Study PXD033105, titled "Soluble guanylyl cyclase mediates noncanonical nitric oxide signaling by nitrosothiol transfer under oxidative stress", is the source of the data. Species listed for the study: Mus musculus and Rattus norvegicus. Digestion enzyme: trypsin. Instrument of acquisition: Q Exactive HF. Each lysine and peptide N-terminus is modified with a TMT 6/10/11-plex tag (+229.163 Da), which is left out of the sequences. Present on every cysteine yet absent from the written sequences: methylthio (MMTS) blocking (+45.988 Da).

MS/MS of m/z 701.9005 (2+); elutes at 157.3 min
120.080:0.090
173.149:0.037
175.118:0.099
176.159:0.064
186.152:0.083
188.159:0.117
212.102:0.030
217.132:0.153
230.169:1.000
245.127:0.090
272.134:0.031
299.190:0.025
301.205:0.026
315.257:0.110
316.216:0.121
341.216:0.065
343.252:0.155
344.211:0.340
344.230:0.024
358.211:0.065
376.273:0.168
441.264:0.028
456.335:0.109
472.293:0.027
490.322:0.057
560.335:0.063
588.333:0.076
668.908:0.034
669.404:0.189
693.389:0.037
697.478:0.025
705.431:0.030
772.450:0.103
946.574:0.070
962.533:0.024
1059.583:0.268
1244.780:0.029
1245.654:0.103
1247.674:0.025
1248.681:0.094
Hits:
1. NPFLAAVTANR - very high
Elemental formula: C60[13C]4H104N17[15N]O17 | Calculated monoisotopic mass: 1401.7931 Da | Share of listed intensity explained: 55% | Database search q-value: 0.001 | Organism: Rattus norvegicus | Neutral mass: 1401.786 Da | Order not shown by the fragments: L4-A5, A6-N10
Assignments:
120.080:0.090 = imm(F)
173.149:0.037 = ?
175.118:0.099 = y_1
176.159:0.064 = ?
186.152:0.083 = ?
188.159:0.117 = ?
212.102:0.030 = ?
217.132:0.153 = ?
230.169:1.000 = whole tag
245.127:0.090 = ?
272.134:0.031 = y_2-NH3
299.190:0.025 = ?
301.205:0.026 = ?
315.257:0.110 = ?
316.216:0.121 = a_1
341.216:0.065 = ?
343.252:0.155 = ?
344.211:0.340 = b_1
344.230:0.024 = ?
358.211:0.065 = int. PFL
376.273:0.168 = ?
441.264:0.028 = b_2
456.335:0.109 = ?
472.293:0.027 = ?
490.322:0.057 = ?
560.335:0.063 = a_3
588.333:0.076 = b_3
668.908:0.034 = ?
669.404:0.189 = ?
693.389:0.037 = parent-NH3++
697.478:0.025 = ?
705.431:0.030 = ?
772.450:0.103 = b_5
946.574:0.070 = ?
962.533:0.024 = y_9
1059.583:0.268 = y_10
1244.780:0.029 = ?
1245.654:0.103 = ?
1247.674:0.025 = ?
1248.681:0.094 = ?